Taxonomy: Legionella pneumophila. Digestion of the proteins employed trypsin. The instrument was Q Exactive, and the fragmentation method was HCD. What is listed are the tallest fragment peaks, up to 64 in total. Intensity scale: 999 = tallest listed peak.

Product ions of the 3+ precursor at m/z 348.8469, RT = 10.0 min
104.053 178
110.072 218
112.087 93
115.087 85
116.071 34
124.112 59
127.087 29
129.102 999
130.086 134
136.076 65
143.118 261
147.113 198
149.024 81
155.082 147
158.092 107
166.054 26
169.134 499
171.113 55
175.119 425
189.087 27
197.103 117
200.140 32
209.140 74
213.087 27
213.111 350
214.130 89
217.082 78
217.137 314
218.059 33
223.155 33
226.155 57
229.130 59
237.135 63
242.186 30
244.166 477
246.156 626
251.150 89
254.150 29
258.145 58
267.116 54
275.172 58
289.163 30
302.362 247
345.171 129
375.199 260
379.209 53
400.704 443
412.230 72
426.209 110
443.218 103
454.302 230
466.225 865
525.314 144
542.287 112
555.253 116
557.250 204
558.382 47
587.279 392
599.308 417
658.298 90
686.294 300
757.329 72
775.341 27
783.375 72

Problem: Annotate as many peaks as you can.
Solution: 175.119 = y1 +R, 246.156 = y2 +A, 375.199 = y3 +E, 587.279 = y5 +PD, 400.704 = y7^2 +GR, 466.225 = y8^2 +M, 158.092 = y1-17, 229.130 = y2-17, 783.375 = y7-17, 217.137 = a2, 345.171 = internal-MGR, 426.209 = internal-GRPD, 104.053 = imm. M, 112.087 = imm. R-17

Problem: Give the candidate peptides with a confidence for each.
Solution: IMGRPDEAR (99%)

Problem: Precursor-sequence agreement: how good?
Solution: +0.6 ppm, based on a calculated m/z of 348.8467.

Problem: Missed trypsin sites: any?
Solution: None present.

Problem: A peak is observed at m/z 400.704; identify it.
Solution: The peak at m/z 400.704 belongs to y7^2, i.e. the last 7 residues (GRPDEAR), charge 2+.

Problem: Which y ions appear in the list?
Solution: y1, y2, y3, y5, y7 and y8.